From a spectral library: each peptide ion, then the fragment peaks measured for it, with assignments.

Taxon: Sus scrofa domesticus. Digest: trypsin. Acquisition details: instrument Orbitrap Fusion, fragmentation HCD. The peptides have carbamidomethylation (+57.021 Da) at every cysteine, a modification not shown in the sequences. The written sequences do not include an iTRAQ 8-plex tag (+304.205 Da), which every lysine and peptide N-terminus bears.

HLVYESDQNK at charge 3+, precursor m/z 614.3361
110.072,16.76% H immonium
136.076,28.22% Y immonium
139.087,11.43%
141.093,23.34%
143.102,23.45%
145.100,10.55%
145.110,10.04%
147.110,21.74%
149.117,10.46%
153.107,7.62%
157.097,12.32%
158.081,10.10%
159.088,5.36%
159.104,18.57%
160.088,8.47%
161.111,21.67%
163.111,11.42%
170.100,5.30%
175.119,6.01%
188.111,5.38%
201.180,29.96%
202.131,5.70%
203.184,34.13%
205.191,17.20%
207.639,6.22%
219.191,25.68%
221.194,25.42%
221.637,69.63% b1++
223.201,11.98%
233.172,6.98%
235.145,5.22%
264.181,10.49%
265.118,7.39% YE-CO internal
278.179,64.70% b2++
293.114,11.43% YE internal
305.208,35.35% intact tag
313.716,14.11%
319.189,33.03%
323.217,4.95%
327.714,32.20% b3++
388.285,7.79%
394.140,4.75%
409.245,6.32% b4++
414.272,17.47% a1
419.248,6.22%
420.234,6.92%
441.268,5.03%
442.267,100.00% b1
451.314,42.16% y1
473.765,5.37% b5++
519.305,6.98%
527.359,9.27% a2
555.352,37.48% b2
565.357,18.99% y2
595.370,4.82%
654.420,24.27% b3
676.390,16.64% y3-NH3
693.422,6.05% y3
694.436,5.62%
809.463,9.16%
817.485,5.45% b4
894.512,6.83%
895.488,10.02%
908.534,12.41%
Reliability: 99%

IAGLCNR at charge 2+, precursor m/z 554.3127
110.071,11.46%
133.043,8.04% C(cam) immonium
136.076,5.27%
139.087,7.87%
141.094,15.20%
143.102,16.85%
145.099,10.21%
147.110,14.20%
149.117,6.96%
157.097,8.11%
158.093,10.36% y1-NH3
159.104,10.31%
163.112,8.20%
175.119,49.22% y1
201.178,23.26%
203.184,22.28%
205.191,12.99%
219.189,10.34%
221.194,12.39%
223.201,6.89%
259.141,6.89%
272.135,7.32% y2-NH3
304.162,11.17%
304.224,7.79%
305.207,18.88%
345.159,10.16%
347.203,6.51%
374.230,7.39%
390.298,6.61% a1
415.140,5.47%
418.292,22.40% b1
432.166,8.98% y3-NH3
449.194,6.25% y3
451.313,12.07%
460.289,7.04%
465.239,15.36%
489.330,5.50% b2
531.328,12.72%
533.834,5.87%
546.353,9.60% b3
578.324,9.49%
606.299,11.08%
619.298,18.63% y5
620.294,5.89%
644.412,14.52%
649.359,20.85%
690.336,43.29% y6
735.337,11.54%
762.448,13.14%
786.407,5.42%
787.408,5.61%
803.421,68.09%
804.436,100.00%
833.481,6.31%
888.452,5.47%
889.441,7.27%
890.452,7.48%
948.518,6.78%
959.510,6.32%
960.526,12.30%
961.522,15.02%
962.534,23.55%
965.526,15.82%
966.540,28.45%
Reliability: 90%